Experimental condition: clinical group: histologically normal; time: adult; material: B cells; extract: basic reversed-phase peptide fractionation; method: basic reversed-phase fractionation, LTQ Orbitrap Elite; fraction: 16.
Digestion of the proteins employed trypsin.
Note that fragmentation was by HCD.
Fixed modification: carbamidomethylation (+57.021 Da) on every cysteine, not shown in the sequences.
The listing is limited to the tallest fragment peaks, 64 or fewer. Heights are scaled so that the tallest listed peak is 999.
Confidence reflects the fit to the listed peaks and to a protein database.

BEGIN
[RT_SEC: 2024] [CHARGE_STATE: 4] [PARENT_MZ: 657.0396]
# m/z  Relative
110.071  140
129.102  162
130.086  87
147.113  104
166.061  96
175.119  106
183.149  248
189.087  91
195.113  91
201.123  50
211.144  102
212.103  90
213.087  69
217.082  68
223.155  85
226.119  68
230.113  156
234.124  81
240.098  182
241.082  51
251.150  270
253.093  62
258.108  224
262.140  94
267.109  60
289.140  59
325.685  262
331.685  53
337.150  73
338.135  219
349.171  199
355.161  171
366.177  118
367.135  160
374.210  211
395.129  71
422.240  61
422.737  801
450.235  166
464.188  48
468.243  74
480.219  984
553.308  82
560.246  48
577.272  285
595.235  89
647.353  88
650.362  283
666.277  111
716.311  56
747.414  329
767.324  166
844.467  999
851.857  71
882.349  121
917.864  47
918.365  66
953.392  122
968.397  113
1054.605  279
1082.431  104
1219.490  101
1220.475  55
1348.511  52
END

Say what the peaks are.
y(1)+ (147.113); y(2)+ (262.140); y(3)+ (349.171); y(5)+ (595.235); y(6)+ (666.277); y(7)+ (767.324); y(8)+ (882.349); y(9)+ (953.392); y(10)+ (1082.431); y(11)+ (1219.490); y(16)++ (917.864); y(17)++ (968.397); b(2)+ (251.150); b(3)+ (366.177); b(4)+ (480.219); b(5)+ (577.272); b(5)++ (289.140); y(1)-H2O+ (129.102); y(1)-NH3+ (130.086); b(5)-NH3+ (560.246); a(2)+ (223.155); int(HDN) (367.135); int(HDNP) (464.188); imm. H (110.071); y(16)++ isotope (918.365)

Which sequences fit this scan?
LHDNPLTDENKEHEADTAN[+0.9840]MSDK (confidence 99%)

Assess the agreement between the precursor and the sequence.
Calculated m/z: 657.0397; error: -0.1 ppm.

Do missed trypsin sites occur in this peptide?
Total missed: 1 (after K11).